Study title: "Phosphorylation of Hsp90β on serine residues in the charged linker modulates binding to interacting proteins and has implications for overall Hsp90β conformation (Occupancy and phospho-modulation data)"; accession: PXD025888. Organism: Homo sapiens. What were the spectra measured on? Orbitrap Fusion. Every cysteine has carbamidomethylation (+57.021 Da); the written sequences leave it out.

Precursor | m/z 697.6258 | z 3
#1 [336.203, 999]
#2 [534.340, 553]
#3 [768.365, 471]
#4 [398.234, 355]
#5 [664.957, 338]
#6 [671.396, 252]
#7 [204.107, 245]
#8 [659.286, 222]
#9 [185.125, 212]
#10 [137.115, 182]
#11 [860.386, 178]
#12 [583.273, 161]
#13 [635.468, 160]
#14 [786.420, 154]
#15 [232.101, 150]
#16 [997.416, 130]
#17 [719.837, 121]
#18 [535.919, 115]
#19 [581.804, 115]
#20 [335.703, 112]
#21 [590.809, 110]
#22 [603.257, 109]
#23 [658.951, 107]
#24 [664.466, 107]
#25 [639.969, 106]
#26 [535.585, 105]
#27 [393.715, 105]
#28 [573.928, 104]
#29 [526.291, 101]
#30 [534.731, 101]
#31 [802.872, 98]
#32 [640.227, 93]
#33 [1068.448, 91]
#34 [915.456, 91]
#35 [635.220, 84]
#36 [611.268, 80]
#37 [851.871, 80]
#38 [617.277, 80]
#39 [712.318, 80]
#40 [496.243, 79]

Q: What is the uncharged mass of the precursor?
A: 2089.856 Da, calculated as (m/z − 1.00728) × 3.

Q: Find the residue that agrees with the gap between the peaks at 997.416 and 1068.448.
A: The two peaks differ by 71.032; this matches alanine (A), residue mass 71.037.

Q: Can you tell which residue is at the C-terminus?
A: The residue is arginine (R).

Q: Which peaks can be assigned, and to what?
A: y1 185.125, y4 496.243, y5 583.273, y6 712.318, y9 997.416, y10 1068.448, y10(2+) 534.731, y11(2+) 603.257, y13(2+) 719.837, y14(2+) 768.365, y15(2+) 851.871, y15-H3PO4(2+) 802.872, y16-H3PO4(2+) 860.386, parent-H3PO4(3+) 664.957

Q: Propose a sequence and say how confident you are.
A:
- GSEDS[Phospho]PPK[Label:13C(6)15N(2)]HAGNNESHSSR[Label:13C(6)15N(4)] | 99%

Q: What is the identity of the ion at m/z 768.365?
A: The ion at m/z 768.365 is y14(2+), corresponding to the last 14 residues (PPKHAGNNESHSSR), charge 2+.